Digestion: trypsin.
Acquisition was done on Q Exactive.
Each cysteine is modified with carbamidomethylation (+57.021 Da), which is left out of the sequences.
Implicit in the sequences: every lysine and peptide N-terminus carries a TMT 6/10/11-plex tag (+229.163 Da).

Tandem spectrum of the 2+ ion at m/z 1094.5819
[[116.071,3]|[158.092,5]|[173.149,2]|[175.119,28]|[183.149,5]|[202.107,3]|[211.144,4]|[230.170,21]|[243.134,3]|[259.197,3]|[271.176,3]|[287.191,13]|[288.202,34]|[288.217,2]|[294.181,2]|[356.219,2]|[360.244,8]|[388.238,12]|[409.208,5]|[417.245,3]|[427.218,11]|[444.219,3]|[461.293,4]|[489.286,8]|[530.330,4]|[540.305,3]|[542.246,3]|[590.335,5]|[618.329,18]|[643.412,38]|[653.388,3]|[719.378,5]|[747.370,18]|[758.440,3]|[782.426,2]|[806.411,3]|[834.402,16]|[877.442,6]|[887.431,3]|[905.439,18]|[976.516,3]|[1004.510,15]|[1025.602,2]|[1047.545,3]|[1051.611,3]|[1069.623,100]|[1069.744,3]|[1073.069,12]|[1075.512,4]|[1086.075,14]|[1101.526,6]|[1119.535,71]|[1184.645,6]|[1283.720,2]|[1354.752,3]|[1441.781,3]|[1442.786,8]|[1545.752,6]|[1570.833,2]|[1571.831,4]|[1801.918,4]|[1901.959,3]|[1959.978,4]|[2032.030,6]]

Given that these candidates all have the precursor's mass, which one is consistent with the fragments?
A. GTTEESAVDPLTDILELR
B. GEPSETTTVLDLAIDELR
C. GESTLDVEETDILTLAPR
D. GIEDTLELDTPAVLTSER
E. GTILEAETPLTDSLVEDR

GTTEESAVDPLTDILELR, candidate A.

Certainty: 0.99
Annotation:
m/z 1069.623: y9
m/z 1119.535: b9
m/z 643.412: y5
m/z 288.202: y2
m/z 175.119: y1
m/z 230.170: tag ion
m/z 747.370: b5
m/z 905.439: b7
m/z 618.329: b4
m/z 834.402: b6
m/z 1004.510: b8
m/z 1086.075: precursor-17^2+
m/z 287.191: b1
m/z 388.238: b2
m/z 427.218: int DPLT
m/z 489.286: b3
m/z 360.244: a2
m/z 877.442: a7
m/z 1184.645: y10
m/z 1545.752: b13
m/z 1101.526: b9-18
m/z 719.378: a5
m/z 590.335: a4
m/z 183.149: int PL-28
m/z 158.092: y1-17
m/z 461.293: a3
m/z 530.330: y4
m/z 211.144: int PL
m/z 1901.959: y17
m/z 271.176: y2-17
m/z 976.516: a8
m/z 1441.781: y13
m/z 1354.752: y12
m/z 243.134: int LE
m/z 1051.611: y9-18
m/z 806.411: a6
m/z 417.245: y3
m/z 540.305: int PLTDI
m/z 887.431: b7-18
m/z 758.440: y6
m/z 259.197: a1
m/z 653.388: int PLTDIL
m/z 356.219: int ILE
m/z 1283.720: y11
m/z 1570.833: y14